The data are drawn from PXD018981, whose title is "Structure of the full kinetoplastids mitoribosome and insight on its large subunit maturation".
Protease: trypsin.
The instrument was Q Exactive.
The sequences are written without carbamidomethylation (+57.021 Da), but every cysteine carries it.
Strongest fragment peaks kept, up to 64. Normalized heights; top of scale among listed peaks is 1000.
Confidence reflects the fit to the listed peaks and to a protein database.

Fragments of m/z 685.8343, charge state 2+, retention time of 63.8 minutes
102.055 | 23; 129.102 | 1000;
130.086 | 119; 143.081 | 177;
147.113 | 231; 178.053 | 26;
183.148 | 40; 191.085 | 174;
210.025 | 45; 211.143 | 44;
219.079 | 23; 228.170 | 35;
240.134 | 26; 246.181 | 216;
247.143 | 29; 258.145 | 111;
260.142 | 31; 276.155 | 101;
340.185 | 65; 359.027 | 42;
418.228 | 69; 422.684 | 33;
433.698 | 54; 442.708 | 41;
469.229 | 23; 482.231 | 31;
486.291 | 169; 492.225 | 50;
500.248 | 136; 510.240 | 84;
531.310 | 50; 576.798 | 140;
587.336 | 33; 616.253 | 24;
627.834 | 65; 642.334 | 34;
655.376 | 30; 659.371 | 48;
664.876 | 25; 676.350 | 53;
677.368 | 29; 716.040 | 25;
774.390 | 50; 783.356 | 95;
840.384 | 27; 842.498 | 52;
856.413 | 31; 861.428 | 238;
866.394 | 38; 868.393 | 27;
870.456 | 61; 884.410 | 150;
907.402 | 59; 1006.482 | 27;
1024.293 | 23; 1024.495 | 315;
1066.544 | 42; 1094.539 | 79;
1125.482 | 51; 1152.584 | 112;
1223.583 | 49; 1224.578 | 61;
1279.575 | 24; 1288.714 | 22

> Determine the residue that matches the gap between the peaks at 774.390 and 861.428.
They sit 87.038 apart, and that matches serine (S) (residue mass 87.032).

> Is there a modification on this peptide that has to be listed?
No.

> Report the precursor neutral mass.
With 1.00728 as the proton mass, (m/z − 1.00728) × 2 = 1369.654 Da.

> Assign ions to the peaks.
- y1+, 147.113
- y2+, 246.181
- y4+, 418.228
- y5+, 531.310
- y6+, 659.371
- y7+, 774.390
- y8+, 861.428
- y9+, 1024.495
- y10+, 1152.584
- y10++, 576.798
- b2+, 219.079
- b4+, 510.240
- b10+, 1125.482
- y1-H2O+, 129.102
- y1-NH3+, 130.086
- y2-H2O+, 228.170
- y6-NH3+, 642.334
- y9-H2O+, 1006.482
- b4-H2O+, 492.225
- a2+, 191.085

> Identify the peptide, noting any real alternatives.
SMKYSDQLGDVK (very strong)
Apparently also in the isolation window: DRLDGPETPLEK, 2+, precursor 685.35. Ions: y2+ 276.155, y4+ 486.291, b4+ 500.248, y5+ 587.336, b7+ 783.356, y8+ 870.456, b8+ 884.410, b10+ 1094.539, b11+ 1223.583